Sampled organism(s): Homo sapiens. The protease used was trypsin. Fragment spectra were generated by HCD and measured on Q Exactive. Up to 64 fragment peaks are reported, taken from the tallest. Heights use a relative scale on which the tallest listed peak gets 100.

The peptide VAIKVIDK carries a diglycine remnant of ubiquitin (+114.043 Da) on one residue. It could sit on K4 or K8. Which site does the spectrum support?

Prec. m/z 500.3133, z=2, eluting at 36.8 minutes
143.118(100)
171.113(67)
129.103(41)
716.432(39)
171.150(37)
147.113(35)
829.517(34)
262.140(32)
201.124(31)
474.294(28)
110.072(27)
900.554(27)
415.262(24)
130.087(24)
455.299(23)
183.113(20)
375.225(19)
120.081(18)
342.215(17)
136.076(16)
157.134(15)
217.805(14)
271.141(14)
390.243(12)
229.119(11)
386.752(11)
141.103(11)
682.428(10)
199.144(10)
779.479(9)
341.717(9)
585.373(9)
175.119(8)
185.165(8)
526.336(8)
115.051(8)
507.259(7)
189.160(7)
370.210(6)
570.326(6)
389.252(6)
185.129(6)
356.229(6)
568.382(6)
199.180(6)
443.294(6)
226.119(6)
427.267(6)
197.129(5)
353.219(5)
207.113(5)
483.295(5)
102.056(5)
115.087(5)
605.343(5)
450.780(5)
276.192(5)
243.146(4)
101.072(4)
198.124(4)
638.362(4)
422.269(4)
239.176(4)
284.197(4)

Modification at K4 explains y1 at 147.113, y2 at 262.140 and y4 at 474.294; modification at K8 does not. The modified residue is K4: VAIK(gg)VIDK.

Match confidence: near certain, 99%
Explained peaks: 147.113 [y1]; 262.140 [y2]; 375.225 [y3]; 474.294 [y4]; 716.432 [y5]; 829.517 [y6]; 415.262 [y6++]; 900.554 [y7]; 450.780 [y7++]; 171.113 [b2]; 284.197 [b3]; 526.336 [b4]; 427.267 [b7++]; 129.103 [y1-H2O]; 130.087 [y1-NH3]; 143.118 [a2]; 157.134 [internal AI-CO]; 185.129 [internal AI]; 201.124 [internal ID-CO]; 229.119 [internal ID]; 342.215 [internal K(gg)V]; 356.229 [internal IK(gg)]; 455.299 [internal IK(gg)V]; 568.382 [internal IK(gg)VI]; 570.326 [internal K(gg)VID]